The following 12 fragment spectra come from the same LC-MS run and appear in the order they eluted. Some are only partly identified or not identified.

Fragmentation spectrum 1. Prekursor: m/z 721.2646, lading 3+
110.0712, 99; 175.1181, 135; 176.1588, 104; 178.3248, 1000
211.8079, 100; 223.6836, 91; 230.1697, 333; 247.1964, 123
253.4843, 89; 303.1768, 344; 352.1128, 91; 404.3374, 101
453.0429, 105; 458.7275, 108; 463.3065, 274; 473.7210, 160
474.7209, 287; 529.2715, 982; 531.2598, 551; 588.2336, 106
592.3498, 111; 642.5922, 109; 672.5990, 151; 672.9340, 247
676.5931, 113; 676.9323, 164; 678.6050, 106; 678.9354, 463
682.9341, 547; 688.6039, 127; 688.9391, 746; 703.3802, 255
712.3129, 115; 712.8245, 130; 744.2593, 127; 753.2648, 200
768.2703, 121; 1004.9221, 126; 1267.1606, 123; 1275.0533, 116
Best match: none found
Observed mass: 2160.772 Da

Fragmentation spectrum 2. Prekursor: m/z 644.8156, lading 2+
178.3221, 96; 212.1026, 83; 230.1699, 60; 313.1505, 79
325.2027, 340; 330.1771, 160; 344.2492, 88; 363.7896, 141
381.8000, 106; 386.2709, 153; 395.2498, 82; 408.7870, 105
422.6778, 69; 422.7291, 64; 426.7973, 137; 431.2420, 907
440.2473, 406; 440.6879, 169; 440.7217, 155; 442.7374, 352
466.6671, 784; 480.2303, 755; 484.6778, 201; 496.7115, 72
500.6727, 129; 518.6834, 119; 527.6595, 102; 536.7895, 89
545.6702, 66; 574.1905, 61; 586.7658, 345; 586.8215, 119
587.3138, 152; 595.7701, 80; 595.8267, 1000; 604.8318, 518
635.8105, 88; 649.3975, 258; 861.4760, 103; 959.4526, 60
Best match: unknown
Observed mass: 1287.617 Da

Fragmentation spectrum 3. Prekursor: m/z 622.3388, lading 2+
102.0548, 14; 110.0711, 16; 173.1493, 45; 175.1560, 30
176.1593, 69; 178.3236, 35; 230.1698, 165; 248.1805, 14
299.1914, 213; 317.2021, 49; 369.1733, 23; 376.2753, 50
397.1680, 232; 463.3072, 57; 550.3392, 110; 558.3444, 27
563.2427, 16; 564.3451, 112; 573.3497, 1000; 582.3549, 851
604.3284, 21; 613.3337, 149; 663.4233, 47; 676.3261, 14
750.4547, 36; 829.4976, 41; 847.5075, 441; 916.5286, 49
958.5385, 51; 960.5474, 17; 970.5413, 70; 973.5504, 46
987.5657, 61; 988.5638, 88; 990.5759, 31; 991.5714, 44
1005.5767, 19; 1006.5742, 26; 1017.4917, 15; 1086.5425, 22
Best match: [TMT6plex]-S[Phospho]PSLSSK[TMT6plex], almost certain
Elemental formula: C45[13C]8H93N10[15N]2O19P
Monoisotopic mass: 1242.6627 Da
Precursor error: +0.3 ppm
Observed mass: 1242.663 Da
Fragment annotation:
230.17  tag ion
369.17  a1
376.28  y1
397.17  b1
463.31  y2
550.34  y3
563.24  b3-H2O
573.35  parent-H3PO4(2+)
613.33  parent-H2O(2+)
663.42  y4
676.33  b4-H2O
750.45  y5
829.50  y6-H2O
847.51  y6

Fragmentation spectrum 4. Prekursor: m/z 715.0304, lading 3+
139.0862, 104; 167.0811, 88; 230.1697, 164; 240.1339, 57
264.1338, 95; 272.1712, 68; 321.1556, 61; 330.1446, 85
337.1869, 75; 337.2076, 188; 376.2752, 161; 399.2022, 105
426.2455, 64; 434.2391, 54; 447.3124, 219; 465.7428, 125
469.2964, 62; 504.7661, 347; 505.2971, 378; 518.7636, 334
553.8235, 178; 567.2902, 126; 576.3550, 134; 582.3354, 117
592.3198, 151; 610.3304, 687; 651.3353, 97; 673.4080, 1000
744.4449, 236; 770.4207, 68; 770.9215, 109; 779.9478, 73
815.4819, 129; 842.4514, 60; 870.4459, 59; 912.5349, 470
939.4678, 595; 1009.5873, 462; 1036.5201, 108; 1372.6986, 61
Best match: unknown
Observed mass: 2142.069 Da

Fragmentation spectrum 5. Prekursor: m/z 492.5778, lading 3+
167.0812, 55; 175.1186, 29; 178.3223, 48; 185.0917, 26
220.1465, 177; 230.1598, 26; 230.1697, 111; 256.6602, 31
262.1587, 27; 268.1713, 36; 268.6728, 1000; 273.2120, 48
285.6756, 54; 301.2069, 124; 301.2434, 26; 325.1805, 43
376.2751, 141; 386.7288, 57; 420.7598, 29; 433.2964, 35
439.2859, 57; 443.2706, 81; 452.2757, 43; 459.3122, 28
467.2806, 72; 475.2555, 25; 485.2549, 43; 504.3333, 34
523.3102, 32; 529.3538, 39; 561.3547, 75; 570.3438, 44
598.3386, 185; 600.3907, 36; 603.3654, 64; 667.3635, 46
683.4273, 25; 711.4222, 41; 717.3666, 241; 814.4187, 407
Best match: unidentified
Observed mass: 1474.712 Da

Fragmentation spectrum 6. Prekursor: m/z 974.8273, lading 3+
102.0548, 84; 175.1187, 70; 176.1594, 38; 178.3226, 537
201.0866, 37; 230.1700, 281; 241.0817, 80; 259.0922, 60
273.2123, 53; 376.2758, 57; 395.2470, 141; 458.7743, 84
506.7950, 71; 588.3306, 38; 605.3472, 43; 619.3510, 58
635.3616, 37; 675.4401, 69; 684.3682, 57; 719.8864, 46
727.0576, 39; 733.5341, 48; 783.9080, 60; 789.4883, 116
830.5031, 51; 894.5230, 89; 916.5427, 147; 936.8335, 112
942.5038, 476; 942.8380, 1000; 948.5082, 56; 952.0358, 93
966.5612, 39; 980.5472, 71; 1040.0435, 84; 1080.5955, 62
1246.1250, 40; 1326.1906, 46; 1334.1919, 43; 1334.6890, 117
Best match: not identified
Observed mass: 2921.460 Da

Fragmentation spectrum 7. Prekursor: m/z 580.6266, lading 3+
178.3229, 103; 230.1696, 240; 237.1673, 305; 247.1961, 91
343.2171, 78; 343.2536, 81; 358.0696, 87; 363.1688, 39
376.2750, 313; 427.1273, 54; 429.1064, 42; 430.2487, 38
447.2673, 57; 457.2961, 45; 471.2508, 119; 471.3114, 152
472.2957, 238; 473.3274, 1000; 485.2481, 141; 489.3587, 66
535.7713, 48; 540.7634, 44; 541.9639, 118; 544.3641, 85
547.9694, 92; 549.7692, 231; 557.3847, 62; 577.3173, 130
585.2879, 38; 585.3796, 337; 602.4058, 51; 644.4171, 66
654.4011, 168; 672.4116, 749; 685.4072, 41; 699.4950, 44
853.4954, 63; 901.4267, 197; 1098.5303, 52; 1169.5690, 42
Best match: unidentified
Observed mass: 1738.858 Da

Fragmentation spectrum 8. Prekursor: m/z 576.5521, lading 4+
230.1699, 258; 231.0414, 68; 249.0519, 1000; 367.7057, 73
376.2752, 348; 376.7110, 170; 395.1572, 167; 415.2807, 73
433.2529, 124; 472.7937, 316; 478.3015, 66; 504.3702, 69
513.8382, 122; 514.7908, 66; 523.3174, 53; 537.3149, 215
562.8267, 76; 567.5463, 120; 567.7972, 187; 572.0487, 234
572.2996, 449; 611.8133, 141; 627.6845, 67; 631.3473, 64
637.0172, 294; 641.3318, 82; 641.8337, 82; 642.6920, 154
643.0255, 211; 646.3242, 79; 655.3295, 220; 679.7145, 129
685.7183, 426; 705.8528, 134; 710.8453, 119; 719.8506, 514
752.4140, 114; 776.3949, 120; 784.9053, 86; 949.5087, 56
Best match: not identified
Observed mass: 2302.179 Da

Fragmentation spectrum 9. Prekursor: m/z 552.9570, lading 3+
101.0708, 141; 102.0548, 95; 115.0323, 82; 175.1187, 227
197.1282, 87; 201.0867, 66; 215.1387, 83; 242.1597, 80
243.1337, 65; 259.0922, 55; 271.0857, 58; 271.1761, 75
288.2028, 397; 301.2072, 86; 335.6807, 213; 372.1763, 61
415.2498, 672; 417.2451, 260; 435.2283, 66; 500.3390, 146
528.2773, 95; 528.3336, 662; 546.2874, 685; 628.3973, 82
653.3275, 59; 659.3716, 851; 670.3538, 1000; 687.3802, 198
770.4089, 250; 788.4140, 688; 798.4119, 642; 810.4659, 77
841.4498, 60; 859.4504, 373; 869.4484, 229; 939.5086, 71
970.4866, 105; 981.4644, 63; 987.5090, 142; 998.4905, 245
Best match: no reliable match
Observed mass: 1655.849 Da

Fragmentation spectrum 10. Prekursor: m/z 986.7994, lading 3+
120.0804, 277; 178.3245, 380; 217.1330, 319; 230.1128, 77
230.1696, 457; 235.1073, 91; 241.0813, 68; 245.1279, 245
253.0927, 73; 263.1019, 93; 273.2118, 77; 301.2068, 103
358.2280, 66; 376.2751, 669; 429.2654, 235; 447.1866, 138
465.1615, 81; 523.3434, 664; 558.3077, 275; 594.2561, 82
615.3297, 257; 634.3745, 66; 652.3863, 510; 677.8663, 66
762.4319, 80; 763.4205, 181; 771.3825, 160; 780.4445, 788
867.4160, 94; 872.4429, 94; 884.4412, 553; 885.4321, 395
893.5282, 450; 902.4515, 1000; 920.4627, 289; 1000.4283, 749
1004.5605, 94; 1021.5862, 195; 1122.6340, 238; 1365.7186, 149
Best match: no reliable match
Observed mass: 2957.376 Da

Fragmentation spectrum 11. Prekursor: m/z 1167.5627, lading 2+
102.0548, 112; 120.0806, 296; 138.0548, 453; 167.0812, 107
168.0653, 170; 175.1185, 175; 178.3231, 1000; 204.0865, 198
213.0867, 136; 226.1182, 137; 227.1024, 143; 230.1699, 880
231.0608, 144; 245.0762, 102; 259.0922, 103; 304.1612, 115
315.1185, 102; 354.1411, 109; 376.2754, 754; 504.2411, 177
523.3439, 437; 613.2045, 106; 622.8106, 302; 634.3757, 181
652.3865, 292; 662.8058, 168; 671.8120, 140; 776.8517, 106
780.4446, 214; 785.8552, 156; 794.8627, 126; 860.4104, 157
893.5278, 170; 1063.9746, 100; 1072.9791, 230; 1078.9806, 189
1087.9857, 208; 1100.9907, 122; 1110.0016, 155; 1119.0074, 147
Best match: no confident match
Observed mass: 2333.111 Da

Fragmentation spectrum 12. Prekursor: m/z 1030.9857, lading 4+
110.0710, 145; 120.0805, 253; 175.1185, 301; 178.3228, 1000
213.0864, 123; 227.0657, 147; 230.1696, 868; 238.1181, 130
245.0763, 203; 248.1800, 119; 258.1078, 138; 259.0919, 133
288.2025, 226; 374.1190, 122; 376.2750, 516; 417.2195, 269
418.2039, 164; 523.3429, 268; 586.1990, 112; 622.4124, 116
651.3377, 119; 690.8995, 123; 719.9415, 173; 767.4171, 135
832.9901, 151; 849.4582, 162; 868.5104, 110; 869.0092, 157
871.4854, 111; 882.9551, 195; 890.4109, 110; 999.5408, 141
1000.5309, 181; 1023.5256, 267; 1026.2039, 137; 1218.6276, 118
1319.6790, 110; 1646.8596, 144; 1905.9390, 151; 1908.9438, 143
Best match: no peptide assigned
Observed mass: 4119.914 Da

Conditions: The sample analysed here came from Mus musculus. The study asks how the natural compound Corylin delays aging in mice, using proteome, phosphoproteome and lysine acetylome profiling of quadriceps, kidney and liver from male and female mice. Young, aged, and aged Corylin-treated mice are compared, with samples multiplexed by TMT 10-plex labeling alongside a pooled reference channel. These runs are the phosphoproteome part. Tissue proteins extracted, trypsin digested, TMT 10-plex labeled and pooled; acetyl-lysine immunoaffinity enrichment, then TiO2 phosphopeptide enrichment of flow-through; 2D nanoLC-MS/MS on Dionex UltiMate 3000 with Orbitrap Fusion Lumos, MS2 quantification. Sample details: strain: C57BL/6J; material: quadriceps muscle; extract: TiO2 phosphopeptide enrichment (acetyl-lysine flow-through); sex: female; mixed groups: young, aged, aged + Corylin, pooled reference. Proteins were digested with trypsin. The instrument was Orbitrap Fusion Lumos.